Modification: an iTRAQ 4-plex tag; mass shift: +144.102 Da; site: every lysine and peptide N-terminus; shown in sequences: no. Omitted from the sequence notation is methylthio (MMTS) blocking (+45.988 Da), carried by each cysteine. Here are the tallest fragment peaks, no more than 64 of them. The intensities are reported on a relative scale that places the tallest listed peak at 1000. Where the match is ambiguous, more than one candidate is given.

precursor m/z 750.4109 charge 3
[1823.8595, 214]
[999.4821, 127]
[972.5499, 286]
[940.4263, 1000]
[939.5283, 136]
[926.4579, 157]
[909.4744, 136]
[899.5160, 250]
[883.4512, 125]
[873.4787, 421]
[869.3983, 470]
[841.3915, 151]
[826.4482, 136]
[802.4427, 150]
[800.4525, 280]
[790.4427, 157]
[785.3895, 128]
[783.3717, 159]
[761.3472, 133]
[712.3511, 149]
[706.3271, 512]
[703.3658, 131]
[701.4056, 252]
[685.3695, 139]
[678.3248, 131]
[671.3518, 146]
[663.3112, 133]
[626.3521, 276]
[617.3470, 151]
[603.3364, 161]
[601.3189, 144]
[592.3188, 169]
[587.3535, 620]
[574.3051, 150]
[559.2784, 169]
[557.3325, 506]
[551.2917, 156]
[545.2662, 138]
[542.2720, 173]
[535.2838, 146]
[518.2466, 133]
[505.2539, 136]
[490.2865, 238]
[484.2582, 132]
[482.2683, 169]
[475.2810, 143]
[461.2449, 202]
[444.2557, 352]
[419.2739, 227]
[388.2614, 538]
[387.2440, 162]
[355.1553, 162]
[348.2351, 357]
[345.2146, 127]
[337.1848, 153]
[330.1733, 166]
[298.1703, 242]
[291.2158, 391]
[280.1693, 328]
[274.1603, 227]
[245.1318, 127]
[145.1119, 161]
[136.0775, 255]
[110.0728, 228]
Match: EIGLCYAPLSLVVNPAAGK
Reliability: almost certain, 99%
PTMs: only the fixed ones; Formula: C96[13C]6H169N23[15N]2O27S2; Precursor error: -4.2 ppm; Protein match: Probable S-methyl-5'-thioinosine phosphorylase (DN052_06390, A0A2W1KTS8); Order not fixed by the main ion series: E1-G3, P8-V13, P15-A16
Fragment assignments: 136.08 immonium Y, 291.22 y1, 348.24 y2, 419.27 y3, 444.26 b3, 557.33 b4, 587.35 y5, 701.41 y6, 706.33 b5, 869.40 b6, 940.43 b7

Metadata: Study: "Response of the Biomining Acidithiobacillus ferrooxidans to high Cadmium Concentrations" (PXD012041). Species of origin: Acidithiobacillus ferrooxidans ATCC 53993. Sample conditions: strain: ATCC 53993; material: cells; itraq mix: control (114), adapted to 100 mM CdSO4 (115), 60 min shock in 75 mM CdSO4 (116). Protein digestion was performed with trypsin. Instrument: TripleTOF 5600.